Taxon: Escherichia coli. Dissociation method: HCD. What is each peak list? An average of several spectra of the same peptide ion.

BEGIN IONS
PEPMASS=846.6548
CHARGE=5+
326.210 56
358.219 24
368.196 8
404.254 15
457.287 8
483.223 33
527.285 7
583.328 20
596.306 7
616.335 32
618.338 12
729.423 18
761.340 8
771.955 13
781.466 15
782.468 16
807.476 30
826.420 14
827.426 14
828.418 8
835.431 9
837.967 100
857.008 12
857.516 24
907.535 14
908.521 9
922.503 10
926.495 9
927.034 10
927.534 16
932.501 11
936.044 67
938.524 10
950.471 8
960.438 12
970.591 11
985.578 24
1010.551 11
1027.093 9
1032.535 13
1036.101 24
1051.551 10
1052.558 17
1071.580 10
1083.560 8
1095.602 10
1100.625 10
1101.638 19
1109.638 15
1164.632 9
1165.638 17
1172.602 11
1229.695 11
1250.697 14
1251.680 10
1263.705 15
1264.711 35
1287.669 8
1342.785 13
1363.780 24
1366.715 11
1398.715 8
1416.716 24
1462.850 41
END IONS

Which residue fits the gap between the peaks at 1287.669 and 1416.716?
Gap 129.047: glutamate (E), residue mass 129.043.

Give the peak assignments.
936.04 y18²⁺, 483.22 internal-PGVND, 616.34 y6, 807.48 y15²⁺, 1416.72 b13, 358.22 b3, 1036.10 y20²⁺, 985.58 y19²⁺, 857.52 y8, 1101.64 y10, 729.42 y7, 927.53 y18-NH3²⁺, 1109.64 y21²⁺, 404.25 y4, 907.54 y17²⁺, 826.42 b16-H2O²⁺, 771.96 y14²⁺, 1342.79 y12, 857.01 y16²⁺, 1229.70 y11, 970.59 y9, 1100.63 y21-H2O²⁺, 927.03 y18-H2O²⁺, 938.52 y27³⁺, 1027.09 y20-H2O²⁺, 835.43 b16²⁺, 1398.72 b13-H2O, 1287.67 b12, 457.29 b4, 368.20 internal-PGVN, 596.31 internal-PGVNDL

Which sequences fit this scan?
IMLVAQKEASTDEPGVNDLFTVGTVASILQMLKLPDGTVK - 0.99

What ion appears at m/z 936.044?
Identity of m/z 936.044: y18²⁺ - the last 18 residues (GTVASILQMLKLPDGTVK), charge 2+.

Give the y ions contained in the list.
y4, y6, y7, y8, y9, y10, y11, y12, y14, y15, y16, y17, y18, y19, y20, y21 and y27.